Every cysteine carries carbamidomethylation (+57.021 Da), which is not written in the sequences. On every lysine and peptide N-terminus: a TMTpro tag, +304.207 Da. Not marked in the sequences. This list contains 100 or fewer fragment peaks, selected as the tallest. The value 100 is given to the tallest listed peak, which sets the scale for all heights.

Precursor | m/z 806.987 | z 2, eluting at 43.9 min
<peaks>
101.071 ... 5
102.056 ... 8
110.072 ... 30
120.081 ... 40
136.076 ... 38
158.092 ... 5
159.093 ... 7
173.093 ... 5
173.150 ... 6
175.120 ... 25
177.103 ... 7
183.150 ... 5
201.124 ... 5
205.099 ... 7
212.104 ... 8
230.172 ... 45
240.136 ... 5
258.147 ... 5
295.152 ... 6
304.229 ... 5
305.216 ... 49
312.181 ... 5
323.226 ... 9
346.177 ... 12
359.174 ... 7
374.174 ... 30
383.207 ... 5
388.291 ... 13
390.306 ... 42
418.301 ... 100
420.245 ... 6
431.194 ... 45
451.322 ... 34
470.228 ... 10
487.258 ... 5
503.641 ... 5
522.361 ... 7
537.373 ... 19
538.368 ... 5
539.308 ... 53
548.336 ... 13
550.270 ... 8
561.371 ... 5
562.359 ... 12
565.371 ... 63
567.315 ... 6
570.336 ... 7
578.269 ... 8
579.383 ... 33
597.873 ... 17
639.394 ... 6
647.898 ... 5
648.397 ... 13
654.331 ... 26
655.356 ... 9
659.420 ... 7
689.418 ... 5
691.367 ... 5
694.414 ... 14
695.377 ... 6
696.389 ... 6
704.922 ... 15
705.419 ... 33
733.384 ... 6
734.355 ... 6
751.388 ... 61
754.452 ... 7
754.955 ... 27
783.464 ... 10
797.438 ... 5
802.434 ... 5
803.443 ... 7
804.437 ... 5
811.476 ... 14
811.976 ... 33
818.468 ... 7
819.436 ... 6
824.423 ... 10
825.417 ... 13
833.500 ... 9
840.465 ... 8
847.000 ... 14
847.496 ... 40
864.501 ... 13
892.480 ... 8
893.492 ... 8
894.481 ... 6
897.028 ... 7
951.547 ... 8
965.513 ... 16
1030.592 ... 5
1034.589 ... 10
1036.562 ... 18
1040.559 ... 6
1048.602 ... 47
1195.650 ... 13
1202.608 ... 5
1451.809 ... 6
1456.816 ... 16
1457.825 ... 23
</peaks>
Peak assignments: 101.071 -> Imm-Q | 120.081 -> Imm-F | 240.136 -> internal SGL-H2O | 258.147 -> internal SGL | 305.216 -> whole tag | 390.306 -> a(1) | 418.301 -> b(1) | 451.322 -> y(1) | 470.228 -> internal PSGLD | 537.373 -> a(2) | 561.371 -> y(2)-H2O | 562.359 -> y(2)-NH3 | 565.371 -> b(2) | 579.383 -> y(2) | 694.414 -> y(3) | 847.496 -> y(5)-NH3 | 951.547 -> y(6) | 1030.592 -> y(7)-H2O | 1034.589 -> b(7) | 1048.602 -> y(7)
Proposed peptide: LFPSGLDQK (99%)
Intensity explained: 35%; Bonds covered: 6 of 8; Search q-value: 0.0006; Measured neutral mass: 1611.959 Da; Stretches of unproven order: S4-L6

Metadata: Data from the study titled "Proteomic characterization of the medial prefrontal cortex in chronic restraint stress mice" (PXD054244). Sample organism: Mus musculus. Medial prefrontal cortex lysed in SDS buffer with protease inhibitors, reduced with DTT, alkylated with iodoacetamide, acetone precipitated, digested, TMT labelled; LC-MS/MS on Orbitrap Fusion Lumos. Sample conditions: material: medial prefrontal cortex. Digestion was done with trypsin. MS/MS acquired on Orbitrap Fusion Lumos.